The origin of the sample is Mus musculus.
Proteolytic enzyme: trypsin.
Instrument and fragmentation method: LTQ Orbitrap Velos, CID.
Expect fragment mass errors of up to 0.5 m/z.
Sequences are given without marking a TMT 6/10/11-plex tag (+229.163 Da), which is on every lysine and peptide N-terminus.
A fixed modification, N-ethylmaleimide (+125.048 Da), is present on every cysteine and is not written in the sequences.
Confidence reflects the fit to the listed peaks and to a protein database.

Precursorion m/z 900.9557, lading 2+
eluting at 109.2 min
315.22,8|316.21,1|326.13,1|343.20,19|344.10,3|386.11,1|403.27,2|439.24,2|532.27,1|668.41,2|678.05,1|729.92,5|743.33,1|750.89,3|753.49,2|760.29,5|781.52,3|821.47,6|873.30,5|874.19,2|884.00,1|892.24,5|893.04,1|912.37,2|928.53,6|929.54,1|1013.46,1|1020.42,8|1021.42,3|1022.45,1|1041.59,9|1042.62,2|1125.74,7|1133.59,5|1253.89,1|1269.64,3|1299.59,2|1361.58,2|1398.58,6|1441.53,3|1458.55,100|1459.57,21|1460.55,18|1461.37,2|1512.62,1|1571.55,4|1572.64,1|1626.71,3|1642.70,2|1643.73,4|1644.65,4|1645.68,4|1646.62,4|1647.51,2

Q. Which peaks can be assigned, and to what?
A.
* 403.27 = y3
* 532.27 = y4
* 760.29 = y5
* 873.30 = y6
* 1020.42 = y7
* 1133.59 = y8
* 1361.58 = y9
* 1458.55 = y10
* 729.92 = y10²⁺
* 343.20 = b1
* 668.41 = b3
* 781.52 = b4
* 928.53 = b5
* 1041.59 = b6
* 1269.64 = b7
* 1398.58 = b8
* 1626.71 = b10
* 1441.53 = y10-NH3
* 315.22 = a1
* 874.19 = y6 13C
* 929.54 = b5 13C
* 1021.42 = y7 13C
* 1042.62 = b6 13C
* 1459.57 = y10 13C

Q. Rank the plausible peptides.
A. LPCIFICENNR (confidence 99%)